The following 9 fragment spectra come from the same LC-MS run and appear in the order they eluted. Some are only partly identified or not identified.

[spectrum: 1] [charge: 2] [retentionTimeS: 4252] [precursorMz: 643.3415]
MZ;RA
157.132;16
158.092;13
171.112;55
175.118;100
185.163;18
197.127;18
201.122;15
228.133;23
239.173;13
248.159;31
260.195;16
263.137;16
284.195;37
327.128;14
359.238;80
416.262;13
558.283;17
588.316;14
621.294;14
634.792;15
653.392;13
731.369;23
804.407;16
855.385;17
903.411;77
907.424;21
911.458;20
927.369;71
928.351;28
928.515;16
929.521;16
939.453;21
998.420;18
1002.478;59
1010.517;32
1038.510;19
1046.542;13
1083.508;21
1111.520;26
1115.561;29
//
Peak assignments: 248.159 = y2; 903.411 = y9; 1002.478 = y10; 1115.561 = y11; 558.283 = y11(2+); 171.112 = b2; 284.195 = b3; 939.453 = b10; 1038.510 = b11; 911.458 = a10; 1010.517 = a11
Top hit: VALVGDAAGYVTK plus a sodium ion in place of a proton (+21.982 Da), site not determined (weak, 40%)

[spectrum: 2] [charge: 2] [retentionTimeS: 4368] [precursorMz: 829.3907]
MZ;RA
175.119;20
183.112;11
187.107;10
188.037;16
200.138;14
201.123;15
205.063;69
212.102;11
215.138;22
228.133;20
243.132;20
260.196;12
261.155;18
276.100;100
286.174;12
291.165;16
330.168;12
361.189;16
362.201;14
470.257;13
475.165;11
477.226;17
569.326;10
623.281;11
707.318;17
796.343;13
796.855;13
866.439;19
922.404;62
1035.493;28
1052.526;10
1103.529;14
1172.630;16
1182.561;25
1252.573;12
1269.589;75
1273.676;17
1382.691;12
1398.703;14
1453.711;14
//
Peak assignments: 291.165 = y3; 205.063 = b2; 276.100 = b3; 623.281 = b6; 187.107 = y2-17; 212.102 = b3-64
Top hit: GM[+15.9949]AISFISTTEDPSGK selected as M+1 (very weak, 25%); else LFTEESIMESC[+57.0215]RR (very weak, 10%)

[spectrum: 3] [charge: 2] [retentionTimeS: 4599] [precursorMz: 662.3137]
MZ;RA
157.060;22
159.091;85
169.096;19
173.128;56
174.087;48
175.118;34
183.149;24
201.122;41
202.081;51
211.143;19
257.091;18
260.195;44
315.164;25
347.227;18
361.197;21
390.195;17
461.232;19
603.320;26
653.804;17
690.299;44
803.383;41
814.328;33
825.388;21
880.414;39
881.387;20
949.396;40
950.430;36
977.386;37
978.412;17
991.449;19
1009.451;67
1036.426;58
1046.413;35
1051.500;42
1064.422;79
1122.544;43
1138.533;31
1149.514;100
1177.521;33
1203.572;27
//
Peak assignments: -
Top hit: none found

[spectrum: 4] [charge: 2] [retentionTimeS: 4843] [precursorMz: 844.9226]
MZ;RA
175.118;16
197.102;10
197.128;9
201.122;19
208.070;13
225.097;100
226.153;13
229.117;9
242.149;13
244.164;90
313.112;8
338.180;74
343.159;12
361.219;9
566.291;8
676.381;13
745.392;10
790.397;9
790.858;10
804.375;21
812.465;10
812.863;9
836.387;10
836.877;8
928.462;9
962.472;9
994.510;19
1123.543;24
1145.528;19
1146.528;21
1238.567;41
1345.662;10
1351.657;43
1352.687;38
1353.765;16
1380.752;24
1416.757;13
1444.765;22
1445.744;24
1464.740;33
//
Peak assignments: 175.118 = y1; 676.381 = y6; 994.510 = y9; 1123.543 = y10; 1238.567 = y11; 1351.657 = y12; 1464.740 = y13; 225.097 = b2; 338.180 = b3; 566.291 = b5; 197.102 = a2; 201.122 = internal ID-28; 229.117 = internal ID
Top hit: SHLIDEGFNPIYGAR (very strong, 99%)

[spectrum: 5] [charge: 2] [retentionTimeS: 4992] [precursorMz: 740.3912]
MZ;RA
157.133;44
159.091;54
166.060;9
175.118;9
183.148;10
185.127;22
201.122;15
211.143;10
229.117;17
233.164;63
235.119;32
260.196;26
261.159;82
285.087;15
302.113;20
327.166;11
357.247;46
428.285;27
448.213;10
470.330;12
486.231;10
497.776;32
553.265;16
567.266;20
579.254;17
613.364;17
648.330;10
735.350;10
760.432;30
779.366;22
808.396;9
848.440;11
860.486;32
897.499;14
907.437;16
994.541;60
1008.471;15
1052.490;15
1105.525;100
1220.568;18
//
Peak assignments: 260.196 = y2; 428.285 = y4; 613.364 = y6; 760.432 = y7; 994.541 = y9; 497.776 = y9(2+); 648.330 = y11(2+); 185.127 = b2; 486.231 = b4; 1052.490 = b9; 1220.568 = b11; 157.133 = a2; 567.266 = internal PHFGQ; 159.091 = immonium W
Top hit: AIWDPHFGQPAIK (very strong, 99%)

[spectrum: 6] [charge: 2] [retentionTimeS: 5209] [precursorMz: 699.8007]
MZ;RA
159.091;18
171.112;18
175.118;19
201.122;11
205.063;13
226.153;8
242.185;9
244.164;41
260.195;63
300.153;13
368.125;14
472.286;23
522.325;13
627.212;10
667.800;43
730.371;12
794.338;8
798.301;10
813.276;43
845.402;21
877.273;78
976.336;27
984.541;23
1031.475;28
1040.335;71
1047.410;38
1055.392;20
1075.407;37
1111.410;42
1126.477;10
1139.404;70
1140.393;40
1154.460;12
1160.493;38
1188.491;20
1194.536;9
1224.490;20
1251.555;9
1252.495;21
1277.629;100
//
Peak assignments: 260.195 = y2; 522.325 = y4; 730.371 = y6; 845.402 = y7; 1031.475 = y8; 1194.536 = y9; 1251.555 = y10; 205.063 = b2; 368.125 = b3; 877.273 = b7; 1040.335 = b8; 1139.404 = b9; 1252.495 = b10; 242.185 = y2-18; 813.276 = b7-64; 976.336 = b8-64; 1075.407 = b9-64; 1188.491 = b10-64; 1111.410 = a9; 1224.490 = a10; 667.800 = parent-64(2+); 159.091 = immonium W
Top hit: M[+15.9949]GYWDADYVIK with a sodium ion in place of a proton (+21.982 Da) (unlocalised) (strong, 90%)

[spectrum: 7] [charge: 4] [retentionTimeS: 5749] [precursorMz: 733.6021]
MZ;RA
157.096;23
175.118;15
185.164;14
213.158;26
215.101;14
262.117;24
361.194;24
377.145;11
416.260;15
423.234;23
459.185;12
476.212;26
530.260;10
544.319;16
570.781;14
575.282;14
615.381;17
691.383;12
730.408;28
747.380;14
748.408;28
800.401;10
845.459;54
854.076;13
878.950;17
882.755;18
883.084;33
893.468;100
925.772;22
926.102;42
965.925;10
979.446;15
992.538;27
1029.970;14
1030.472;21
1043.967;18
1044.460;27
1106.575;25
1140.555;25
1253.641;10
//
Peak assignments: -
Top hit: no confident match

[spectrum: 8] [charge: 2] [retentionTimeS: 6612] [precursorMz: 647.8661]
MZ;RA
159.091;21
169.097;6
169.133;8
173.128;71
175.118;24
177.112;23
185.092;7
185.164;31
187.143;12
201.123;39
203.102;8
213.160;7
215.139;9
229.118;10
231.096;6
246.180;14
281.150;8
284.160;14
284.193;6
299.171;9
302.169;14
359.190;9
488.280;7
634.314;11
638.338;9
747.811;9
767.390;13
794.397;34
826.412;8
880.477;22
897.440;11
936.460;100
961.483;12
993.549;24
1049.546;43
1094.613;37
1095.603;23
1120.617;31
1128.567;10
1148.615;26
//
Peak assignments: 246.180 = y2; 638.338 = y6; 767.390 = y7; 880.477 = y8; 993.549 = y9; 1094.613 = y10; 201.123 = b2; 302.169 = b3; 936.460 = b9; 1049.546 = b10; 1148.615 = b11; 488.280 = y9-18(2+); 284.160 = b3-18; 173.128 = a2; 1120.617 = a11; 185.164 = internal LV-28; 187.143 = internal LT-28; 213.160 = internal LV; 215.139 = internal LT
Top hit: SLTLLEAADLVK + a sodium ion in place of a proton (+21.982 Da) (site open) (strong, 90%)

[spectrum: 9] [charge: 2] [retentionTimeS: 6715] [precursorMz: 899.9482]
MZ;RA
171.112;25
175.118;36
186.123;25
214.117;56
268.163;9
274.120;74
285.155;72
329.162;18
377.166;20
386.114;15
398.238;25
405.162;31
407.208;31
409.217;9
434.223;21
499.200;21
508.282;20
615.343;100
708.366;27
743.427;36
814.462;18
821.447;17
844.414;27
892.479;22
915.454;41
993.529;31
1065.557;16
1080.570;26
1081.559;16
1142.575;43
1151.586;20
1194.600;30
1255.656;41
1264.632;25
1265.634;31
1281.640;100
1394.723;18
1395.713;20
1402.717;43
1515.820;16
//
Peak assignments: 175.118 = y1; 409.217 = y3; 508.282 = y4; 708.366 = y6; 821.447 = y7; 892.479 = y8; 993.529 = y9; 1080.570 = y10; 1194.600 = y11; 1281.640 = y12; 1394.723 = y13; 171.112 = b2; 274.120 = b3; 405.162 = b4; 377.166 = a4
Top hit: AVCMISNSTAIAEVFSR (very strong, 99%)

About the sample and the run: Proteolysis: trypsin. Which instrument? Q Exactive.